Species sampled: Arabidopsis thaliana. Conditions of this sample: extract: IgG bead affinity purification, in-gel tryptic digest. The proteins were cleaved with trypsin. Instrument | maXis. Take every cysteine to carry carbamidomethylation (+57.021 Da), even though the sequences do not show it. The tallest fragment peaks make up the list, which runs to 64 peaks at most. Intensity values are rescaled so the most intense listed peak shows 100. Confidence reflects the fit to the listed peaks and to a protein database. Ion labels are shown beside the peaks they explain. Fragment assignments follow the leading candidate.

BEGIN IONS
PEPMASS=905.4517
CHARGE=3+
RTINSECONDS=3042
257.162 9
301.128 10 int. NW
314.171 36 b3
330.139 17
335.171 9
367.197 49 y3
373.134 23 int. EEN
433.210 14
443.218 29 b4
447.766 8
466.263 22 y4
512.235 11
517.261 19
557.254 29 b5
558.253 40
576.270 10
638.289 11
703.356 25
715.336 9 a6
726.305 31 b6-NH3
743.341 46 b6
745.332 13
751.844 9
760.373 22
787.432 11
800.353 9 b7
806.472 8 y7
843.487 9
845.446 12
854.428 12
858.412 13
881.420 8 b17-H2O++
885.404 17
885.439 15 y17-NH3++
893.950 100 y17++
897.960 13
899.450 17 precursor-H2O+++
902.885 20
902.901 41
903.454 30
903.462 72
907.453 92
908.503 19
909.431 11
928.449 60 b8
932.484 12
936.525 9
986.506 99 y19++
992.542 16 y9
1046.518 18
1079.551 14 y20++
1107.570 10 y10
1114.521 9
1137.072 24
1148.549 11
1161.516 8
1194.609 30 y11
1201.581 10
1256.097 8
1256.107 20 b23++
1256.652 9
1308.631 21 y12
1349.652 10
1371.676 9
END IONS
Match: ALEENWGKPPGNLNSDGENLLVYGK 99%
Elemental formula: C120H184N32O40
Precursor mass error: -0.5 ppm
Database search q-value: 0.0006
Observed mass: 2713.333 Da